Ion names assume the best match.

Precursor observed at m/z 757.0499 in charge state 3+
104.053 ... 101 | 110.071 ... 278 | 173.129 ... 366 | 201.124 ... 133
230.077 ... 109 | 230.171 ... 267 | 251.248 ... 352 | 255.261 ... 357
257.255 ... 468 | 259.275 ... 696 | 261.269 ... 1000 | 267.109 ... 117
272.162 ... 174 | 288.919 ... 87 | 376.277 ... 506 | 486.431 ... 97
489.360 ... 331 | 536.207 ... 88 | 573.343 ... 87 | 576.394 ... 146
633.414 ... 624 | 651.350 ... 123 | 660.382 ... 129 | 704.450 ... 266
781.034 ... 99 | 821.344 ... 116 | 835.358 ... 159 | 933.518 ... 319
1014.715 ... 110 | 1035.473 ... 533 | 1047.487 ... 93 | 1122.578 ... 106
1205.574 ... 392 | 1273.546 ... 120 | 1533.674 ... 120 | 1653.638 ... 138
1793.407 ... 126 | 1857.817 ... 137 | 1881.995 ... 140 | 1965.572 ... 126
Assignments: 633.41 = y4; 1035.47 = b10; 376.28 = y1; 1205.57 = b12; 173.13 = a2; 489.36 = y2; 933.52 = y8; 110.07 = imm(H); 230.17 = intact tag; 704.45 = y5; 272.16 = b3; 576.39 = y3; 201.12 = b2; 651.35 = b6; 267.11 = int(HE); 230.08 = int(GGD); 104.05 = imm(M)
Call: SIAIHEGPDDLGMGGDAGSLK(tmt) 0.99
Mods: a TMT 6/10/11-plex tag on K21 | Formula: C93[13C]4H158N25[15N]O34S | Precursor mass error: +0.9 ppm | Explained intensity: 49% | Bond coverage: 11 of 20 | Measured neutral mass: 2268.128 Da

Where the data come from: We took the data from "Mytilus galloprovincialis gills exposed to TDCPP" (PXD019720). The sample material stems from Mytilus galloprovincialis. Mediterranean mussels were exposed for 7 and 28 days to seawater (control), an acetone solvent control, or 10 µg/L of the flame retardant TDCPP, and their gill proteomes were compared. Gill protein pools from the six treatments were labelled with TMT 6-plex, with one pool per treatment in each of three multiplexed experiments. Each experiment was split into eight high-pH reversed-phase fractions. Sample conditions: run type: fraction series; material: gills; mixed conditions: control, solvent control (acetone) and TDCPP 10 µg/L at 7 and 28 days; extract: high pH reversed-phase peptide fraction; fraction: fraction 2. The digestion used trypsin. Spectrometer: LTQ Orbitrap Elite.